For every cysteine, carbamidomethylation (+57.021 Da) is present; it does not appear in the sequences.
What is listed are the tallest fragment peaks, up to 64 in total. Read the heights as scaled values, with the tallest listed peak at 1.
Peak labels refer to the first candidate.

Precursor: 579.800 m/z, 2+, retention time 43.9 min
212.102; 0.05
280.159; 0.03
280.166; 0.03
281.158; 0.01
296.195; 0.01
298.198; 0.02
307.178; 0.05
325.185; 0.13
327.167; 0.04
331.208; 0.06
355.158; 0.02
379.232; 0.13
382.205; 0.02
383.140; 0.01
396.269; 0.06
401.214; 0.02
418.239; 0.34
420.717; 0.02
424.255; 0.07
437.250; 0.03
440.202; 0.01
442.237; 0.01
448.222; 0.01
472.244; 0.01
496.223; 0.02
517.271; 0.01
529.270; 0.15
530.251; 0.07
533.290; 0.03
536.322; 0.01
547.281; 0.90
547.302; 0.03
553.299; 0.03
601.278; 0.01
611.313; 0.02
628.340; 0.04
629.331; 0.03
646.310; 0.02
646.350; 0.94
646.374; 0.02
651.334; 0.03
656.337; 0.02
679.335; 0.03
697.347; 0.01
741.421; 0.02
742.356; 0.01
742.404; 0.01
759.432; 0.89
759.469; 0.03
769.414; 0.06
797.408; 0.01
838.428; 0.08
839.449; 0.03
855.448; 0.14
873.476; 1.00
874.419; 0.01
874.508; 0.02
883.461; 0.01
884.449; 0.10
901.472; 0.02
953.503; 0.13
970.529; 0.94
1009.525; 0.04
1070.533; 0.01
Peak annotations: {"internal-PN": 212.102, "internal-PNL": 325.185, "y3": 331.208, "b4-NH3": 383.140, "y4-NH3": 401.214, "y4": 418.239, "internal-PNLV": 424.255, "b5-NH3": 496.223, "y5-H2O": 529.270, "y5-NH3": 530.251, "y5": 547.281, "internal-PNLVE": 553.299, "y6-H2O": 628.340, "y6": 646.350, "y7-H2O": 741.421, "y7-NH3": 742.404, "y7": 759.432, "y8": 873.476, "y9-NH3": 953.503, "y9": 970.529}
Proposed peptide: GMPNLVESGVR
Confidence: 0.99
Backbone bonds with an ion: 7 of 10; Precursor neutral mass: 1157.585 Da

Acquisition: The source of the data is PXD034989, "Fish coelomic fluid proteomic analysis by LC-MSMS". The protein sample was treated with trypsin for digestion. Spectrometer: timsTOF Pro.